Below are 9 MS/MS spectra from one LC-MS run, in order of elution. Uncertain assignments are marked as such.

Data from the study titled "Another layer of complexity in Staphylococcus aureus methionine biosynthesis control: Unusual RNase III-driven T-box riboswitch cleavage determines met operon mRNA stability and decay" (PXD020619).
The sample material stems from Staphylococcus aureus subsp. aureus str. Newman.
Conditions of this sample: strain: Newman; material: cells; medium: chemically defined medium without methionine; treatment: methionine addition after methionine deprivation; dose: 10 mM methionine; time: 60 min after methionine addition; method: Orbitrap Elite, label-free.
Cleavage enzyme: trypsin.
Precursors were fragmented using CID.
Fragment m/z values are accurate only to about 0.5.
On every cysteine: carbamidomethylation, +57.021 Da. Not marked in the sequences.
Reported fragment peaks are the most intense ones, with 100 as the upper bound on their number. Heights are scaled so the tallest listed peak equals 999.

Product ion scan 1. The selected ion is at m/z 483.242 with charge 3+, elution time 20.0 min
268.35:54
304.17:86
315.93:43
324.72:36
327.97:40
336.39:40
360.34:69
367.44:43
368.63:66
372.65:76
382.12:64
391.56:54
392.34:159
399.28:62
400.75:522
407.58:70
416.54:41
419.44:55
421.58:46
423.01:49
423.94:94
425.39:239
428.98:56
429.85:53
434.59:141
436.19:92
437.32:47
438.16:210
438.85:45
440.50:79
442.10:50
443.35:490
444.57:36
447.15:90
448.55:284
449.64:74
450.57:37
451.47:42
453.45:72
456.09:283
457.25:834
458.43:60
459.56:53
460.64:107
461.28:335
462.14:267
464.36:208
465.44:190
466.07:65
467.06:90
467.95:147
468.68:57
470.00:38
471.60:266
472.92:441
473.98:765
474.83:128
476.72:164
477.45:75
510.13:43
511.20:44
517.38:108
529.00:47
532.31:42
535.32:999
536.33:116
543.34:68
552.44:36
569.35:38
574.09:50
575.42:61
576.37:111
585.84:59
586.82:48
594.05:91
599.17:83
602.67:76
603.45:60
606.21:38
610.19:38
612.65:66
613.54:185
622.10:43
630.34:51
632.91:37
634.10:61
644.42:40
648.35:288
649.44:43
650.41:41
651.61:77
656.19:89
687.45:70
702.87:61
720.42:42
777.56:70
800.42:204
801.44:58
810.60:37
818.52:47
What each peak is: none made
Ranked matches: no peptide assigned

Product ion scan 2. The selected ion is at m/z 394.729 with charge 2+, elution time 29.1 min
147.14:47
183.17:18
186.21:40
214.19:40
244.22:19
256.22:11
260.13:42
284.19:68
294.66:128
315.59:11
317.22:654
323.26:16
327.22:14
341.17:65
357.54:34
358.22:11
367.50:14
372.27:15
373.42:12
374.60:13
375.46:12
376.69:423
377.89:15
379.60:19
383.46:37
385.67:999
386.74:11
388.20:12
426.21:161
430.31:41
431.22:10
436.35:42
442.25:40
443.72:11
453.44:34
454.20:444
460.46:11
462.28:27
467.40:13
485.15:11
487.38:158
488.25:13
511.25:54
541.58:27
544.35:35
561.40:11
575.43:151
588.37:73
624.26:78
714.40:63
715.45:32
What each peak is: 385.67 p-H2O(2+), 317.22 y3, 454.20 b5-H2O, 487.38 y5, 294.66 y6(2+), 624.26 b7-H2O, 588.37 y6, 284.19 b3-H2O, 341.17 b4-H2O, 511.25 b6-H2O, 147.14 y1, 260.13 y2, 430.31 y4, 488.25 y5 13C, 431.22 y4 13C
Ranked matches:
1) EATGLGLK 98%
Molecular formula: C34H61N9O12
Protein: Large ribosomal subunit protein bL12 (rplL, A6QEJ2)
Position in protein: 76-83
Species: Staphylococcus aureus

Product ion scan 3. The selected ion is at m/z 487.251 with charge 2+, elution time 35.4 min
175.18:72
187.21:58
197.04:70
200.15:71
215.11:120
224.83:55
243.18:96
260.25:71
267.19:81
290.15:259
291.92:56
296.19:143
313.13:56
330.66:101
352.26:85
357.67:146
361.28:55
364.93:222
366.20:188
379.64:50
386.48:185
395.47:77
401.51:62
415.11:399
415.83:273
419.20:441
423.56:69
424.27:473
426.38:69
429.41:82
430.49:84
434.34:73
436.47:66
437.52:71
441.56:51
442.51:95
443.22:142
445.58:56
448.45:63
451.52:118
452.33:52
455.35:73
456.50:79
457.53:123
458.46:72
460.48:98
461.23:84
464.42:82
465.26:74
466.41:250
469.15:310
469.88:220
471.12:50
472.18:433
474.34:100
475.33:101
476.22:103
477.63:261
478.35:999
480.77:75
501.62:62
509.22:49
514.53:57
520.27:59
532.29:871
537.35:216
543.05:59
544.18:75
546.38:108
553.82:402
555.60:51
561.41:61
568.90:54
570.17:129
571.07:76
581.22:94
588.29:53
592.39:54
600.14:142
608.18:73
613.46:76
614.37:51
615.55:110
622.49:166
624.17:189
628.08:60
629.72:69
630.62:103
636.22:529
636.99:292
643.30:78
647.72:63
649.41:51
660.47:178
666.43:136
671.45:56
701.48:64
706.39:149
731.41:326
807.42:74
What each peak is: 478.35 p-H2O(2+), 532.29 y4, 424.27 b4-H2O, 419.20 y3, 731.41 y6, 290.15 y2, 537.35 b5-H2O, 366.20 y6(2+), 660.47 y5, 296.19 b3-H2O, 666.43 b6-H2O, 215.11 a2, 330.66 y5(2+), 243.18 b2, 643.30 y5-NH3, 175.18 y1
Ranked matches:
1) EIAQLEDR 90%
Molecular formula: C40H68N12O16
Protein: Chromosomal replication initiator protein DnaA (dnaA, A6QD41)
Position in protein: 258-265
Species: Staphylococcus aureus

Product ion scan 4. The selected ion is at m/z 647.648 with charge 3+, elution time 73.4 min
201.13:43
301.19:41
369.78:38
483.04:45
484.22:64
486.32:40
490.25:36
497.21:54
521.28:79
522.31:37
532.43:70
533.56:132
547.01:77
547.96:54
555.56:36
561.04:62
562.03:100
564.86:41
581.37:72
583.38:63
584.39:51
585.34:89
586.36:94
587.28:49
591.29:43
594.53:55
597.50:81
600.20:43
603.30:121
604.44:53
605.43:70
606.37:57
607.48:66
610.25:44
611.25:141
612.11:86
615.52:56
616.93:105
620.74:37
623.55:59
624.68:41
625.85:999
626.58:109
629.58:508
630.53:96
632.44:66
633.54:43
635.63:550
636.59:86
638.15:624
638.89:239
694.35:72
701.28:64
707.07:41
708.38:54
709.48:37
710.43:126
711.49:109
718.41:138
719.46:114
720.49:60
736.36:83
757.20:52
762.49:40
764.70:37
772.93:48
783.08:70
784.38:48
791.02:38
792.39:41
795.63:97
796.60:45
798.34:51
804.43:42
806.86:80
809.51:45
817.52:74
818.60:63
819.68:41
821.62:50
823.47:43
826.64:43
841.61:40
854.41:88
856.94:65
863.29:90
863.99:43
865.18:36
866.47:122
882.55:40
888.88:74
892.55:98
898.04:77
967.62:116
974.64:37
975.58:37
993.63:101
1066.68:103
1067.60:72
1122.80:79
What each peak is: none made
Ranked matches: unassigned

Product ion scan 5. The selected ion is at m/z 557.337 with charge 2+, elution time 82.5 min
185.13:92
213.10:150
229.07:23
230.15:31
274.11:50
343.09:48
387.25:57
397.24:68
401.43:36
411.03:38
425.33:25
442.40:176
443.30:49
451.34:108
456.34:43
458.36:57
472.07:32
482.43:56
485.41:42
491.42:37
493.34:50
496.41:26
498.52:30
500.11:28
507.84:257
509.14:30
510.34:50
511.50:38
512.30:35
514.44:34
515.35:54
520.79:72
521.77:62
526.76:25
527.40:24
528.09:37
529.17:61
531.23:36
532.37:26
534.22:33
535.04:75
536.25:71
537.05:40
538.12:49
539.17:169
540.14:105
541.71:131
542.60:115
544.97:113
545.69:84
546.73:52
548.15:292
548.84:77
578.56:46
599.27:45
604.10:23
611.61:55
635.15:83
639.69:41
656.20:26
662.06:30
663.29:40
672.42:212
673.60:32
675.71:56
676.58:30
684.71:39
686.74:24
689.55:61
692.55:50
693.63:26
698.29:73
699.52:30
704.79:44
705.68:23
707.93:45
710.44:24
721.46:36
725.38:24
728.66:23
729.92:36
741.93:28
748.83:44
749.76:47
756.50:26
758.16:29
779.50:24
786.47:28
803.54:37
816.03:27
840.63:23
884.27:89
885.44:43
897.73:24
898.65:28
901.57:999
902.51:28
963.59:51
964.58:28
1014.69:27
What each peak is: none made
Ranked matches: unknown

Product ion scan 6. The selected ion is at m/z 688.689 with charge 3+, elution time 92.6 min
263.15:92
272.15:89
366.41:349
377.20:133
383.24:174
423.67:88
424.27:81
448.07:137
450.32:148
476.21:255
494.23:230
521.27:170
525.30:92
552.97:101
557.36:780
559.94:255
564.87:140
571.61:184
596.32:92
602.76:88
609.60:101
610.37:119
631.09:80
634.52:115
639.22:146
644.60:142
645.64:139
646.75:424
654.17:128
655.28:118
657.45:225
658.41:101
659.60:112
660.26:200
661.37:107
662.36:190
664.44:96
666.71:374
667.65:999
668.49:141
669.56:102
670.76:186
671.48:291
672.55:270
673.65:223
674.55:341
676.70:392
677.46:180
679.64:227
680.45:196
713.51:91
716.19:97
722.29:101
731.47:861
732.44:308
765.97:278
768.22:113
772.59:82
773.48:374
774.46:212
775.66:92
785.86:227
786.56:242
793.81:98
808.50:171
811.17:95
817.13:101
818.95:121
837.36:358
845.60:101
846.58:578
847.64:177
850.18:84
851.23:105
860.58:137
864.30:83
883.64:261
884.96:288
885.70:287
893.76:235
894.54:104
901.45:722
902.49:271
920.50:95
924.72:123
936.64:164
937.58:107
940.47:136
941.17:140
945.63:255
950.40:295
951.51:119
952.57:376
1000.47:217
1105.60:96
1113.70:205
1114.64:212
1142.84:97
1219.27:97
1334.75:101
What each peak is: none made
Ranked matches: no reliable match

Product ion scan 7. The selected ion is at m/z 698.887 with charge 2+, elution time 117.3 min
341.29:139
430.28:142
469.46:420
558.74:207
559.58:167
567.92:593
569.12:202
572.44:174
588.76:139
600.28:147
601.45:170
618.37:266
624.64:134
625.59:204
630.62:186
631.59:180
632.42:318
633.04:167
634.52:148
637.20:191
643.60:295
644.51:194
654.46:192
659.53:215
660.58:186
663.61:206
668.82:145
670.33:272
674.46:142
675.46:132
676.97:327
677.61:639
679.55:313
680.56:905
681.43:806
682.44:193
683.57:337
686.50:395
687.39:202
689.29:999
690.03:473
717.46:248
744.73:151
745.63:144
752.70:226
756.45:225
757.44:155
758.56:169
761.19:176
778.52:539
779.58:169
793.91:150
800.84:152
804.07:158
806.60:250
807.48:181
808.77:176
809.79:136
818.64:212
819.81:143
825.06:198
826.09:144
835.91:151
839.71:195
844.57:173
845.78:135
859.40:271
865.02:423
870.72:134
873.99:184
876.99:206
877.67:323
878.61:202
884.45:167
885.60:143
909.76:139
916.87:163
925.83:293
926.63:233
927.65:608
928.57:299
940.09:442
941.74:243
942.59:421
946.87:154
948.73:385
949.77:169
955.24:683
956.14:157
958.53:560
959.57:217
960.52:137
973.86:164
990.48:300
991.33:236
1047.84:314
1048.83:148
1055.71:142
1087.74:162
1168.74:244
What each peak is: 680.56 b7, 927.65 y7, 690.03 p-H2O(2+), 469.46 b9(2+), 928.57 y7 13C, 717.46 y5, 1168.74 y9, 1055.71 y8
Ranked matches:
1) GGNLKPLEQRER 40%

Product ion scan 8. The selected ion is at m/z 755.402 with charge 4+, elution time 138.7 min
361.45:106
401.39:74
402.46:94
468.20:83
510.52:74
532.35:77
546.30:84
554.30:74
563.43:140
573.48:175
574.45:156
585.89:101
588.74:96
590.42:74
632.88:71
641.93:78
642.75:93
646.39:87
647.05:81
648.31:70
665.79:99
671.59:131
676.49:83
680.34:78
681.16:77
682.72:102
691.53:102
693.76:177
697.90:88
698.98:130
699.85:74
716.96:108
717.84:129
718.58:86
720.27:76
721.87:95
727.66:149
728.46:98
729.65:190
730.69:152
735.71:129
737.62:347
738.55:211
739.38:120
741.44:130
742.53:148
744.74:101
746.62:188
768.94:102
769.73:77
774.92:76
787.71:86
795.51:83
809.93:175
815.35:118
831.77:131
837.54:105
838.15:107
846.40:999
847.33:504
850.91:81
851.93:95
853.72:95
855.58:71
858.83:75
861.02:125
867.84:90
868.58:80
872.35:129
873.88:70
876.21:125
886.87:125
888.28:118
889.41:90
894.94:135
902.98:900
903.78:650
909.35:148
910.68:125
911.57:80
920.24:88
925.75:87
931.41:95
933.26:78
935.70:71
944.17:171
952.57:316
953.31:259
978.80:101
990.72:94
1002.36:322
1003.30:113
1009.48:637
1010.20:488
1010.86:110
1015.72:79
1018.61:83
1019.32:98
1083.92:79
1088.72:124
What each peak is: none made
Ranked matches: unidentified

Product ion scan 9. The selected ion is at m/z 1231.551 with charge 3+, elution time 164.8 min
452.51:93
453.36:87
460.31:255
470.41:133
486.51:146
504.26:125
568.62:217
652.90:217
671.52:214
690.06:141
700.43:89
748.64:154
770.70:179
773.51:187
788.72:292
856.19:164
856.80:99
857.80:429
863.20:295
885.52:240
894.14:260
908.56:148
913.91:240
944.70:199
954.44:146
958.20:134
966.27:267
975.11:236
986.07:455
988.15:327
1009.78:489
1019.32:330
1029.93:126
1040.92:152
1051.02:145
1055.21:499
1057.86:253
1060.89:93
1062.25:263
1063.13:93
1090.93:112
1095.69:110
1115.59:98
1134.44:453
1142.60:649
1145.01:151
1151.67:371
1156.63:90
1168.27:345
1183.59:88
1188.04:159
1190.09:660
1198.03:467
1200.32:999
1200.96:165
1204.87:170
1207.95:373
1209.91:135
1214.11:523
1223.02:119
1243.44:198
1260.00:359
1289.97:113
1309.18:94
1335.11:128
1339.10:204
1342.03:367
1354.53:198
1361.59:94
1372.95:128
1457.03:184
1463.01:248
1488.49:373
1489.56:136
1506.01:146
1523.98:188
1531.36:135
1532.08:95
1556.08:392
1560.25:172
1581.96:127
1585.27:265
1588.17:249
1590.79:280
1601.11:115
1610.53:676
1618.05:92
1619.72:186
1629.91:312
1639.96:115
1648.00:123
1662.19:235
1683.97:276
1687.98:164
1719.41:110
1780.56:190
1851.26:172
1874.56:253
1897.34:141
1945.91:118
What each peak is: none made
Ranked matches: unassigned